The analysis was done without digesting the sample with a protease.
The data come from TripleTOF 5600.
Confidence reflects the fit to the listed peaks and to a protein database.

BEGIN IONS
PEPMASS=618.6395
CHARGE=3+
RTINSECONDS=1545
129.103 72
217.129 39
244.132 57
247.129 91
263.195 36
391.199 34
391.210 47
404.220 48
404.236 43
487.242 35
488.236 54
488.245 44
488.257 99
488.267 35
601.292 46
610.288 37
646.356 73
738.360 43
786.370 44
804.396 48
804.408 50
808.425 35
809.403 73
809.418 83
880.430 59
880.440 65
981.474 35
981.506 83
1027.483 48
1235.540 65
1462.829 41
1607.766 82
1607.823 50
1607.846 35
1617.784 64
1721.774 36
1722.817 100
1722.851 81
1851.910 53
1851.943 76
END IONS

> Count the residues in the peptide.
17 residues in total.

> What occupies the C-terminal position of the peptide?
That is leucine or isoleucine (L/I).

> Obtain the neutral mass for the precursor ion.
Taking the proton mass 1.00728 off the m/z and then multiplying by 3 gives 1852.897 Da.

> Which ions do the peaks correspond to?
244.132 = b2; 247.129 = y2; 488.245 = b4; 738.360 = y6; 786.370 = b7; 804.396 = b15 2+; 809.403 = y7; 880.440 = y8; 981.474 = y9; 1027.483 = b10-H2O; 1607.766 = b15; 1722.817 = b16

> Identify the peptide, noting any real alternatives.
{"KDPFPNSSTAAKSFEDL": "secure"}

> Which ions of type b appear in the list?
b2, b4, b7, b15 and b16.

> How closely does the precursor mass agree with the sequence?
By calculation the m/z is 618.6354, which means an error of +6.7 ppm.